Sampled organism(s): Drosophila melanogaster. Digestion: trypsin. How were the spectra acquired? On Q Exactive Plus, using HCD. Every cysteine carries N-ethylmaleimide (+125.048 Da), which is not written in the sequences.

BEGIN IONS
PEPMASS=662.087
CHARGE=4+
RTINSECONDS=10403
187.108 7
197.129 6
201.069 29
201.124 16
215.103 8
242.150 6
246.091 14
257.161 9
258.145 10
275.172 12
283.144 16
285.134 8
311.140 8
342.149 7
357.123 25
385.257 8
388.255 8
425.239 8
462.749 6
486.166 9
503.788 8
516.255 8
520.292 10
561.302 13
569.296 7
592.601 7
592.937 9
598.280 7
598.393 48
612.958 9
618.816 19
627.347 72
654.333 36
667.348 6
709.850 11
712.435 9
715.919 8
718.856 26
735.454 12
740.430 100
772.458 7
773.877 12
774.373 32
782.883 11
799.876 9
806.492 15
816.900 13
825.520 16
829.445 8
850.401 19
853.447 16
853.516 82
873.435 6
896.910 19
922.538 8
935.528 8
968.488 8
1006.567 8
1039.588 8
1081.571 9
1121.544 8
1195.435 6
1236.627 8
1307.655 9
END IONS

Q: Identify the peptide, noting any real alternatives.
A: LRDIEILCQEADDAEAHPIIQK
Certainty: 0.99

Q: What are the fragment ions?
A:
mz,ion
242.150,internal IQ
257.161,y2-18
258.145,y2-17
275.172,y2
342.149,internal LC
357.123,internal CQ
388.255,y3
486.166,internal CQE
503.788,y9^2
561.302,y10^2
598.280,y15^3
598.393,y5
618.816,y11^2
627.347,b5
654.333,y12^2
709.850,y13-18^2
712.435,a6
718.856,y13^2
735.454,y6
740.430,b6
773.877,y14-18^2
774.373,y14-17^2
782.883,y14^2
806.492,y7
825.520,a7
853.516,b7
896.910,y15^2
935.528,y8
1006.567,y9
1081.571,b8
1236.627,y11
1307.655,y12

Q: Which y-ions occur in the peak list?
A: y2, y3, y5, y6, y7, y8, y9, y10, y11, y12, y13, y14 and y15.

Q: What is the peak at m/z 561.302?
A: Identity of m/z 561.302: y10^2 - the last 10 residues (DAEAHPIIQK), charge 2+.

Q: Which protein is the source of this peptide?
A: MIP15933p (Eb1-RA, D3DMK3), residues 272 to 293; it is shared, with other genes numbering 2.